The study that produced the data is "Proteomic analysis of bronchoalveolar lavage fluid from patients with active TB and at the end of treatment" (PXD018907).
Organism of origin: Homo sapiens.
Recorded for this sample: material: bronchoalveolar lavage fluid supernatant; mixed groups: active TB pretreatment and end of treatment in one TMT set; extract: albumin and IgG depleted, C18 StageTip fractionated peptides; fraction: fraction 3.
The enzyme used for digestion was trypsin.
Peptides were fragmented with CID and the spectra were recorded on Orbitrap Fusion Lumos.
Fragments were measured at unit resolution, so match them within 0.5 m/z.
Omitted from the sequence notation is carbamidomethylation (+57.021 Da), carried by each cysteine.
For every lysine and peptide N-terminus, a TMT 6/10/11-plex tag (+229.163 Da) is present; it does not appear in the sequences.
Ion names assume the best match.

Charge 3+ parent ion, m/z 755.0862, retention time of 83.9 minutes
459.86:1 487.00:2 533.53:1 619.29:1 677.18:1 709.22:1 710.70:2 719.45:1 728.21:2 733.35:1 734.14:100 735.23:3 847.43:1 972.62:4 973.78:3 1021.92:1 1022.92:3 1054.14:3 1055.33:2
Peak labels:
y6 972.62
y6++ 487.00
Match: MEEVEAM[+15.9949]LLPETLKR
Match confidence: 0.60
Neutral mass: 2262.237 Da